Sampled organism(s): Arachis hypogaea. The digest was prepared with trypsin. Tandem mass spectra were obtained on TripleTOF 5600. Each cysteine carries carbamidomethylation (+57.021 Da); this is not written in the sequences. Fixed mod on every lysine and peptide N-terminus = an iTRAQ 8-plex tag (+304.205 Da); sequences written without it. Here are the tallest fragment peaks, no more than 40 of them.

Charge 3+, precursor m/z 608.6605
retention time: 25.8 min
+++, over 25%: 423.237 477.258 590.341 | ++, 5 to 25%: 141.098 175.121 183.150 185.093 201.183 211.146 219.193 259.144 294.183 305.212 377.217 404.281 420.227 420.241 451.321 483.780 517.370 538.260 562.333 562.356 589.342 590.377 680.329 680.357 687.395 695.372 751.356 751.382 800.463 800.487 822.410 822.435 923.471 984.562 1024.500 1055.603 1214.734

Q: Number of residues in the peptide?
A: The peptide is 15 residues long.

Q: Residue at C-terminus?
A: R, arginine.

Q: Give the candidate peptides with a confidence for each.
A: N[+0.9840]GIPLTTAAAAN[+0.9840]FTR
Probability: 99%
Other contenders: -

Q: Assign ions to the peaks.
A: 175.121: y1+, 183.150: IP-CO internal, 211.146: IP internal, 259.144: y2-NH3+, 305.212: intact tag, 420.241: b1+, 423.237: y3+, 477.258: b2+, 538.260: y4+, 562.356: a3+, 590.341: b3+, 680.329: y6+, 687.395: b4+, 751.382: y7+, 800.487: b5+, 822.410: y8+, 923.471: y9+, 984.562: b7-H2O+, 1024.500: y10+, 1055.603: b8-H2O+

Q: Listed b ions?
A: b1, b2, b3, b4 and b5.

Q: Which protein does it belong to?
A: Proteasome subunit beta (Ahy_B03g065046, A0A445A0P3), residues 71 to 85; number of other genes with the same peptide: 1.

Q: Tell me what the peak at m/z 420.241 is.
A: Assignment for m/z 420.241: b1+, i.e. the first residue (N), charge 1+.

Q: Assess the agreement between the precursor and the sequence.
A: m/z calculated: 608.6650. Resulting error: -7.4 ppm.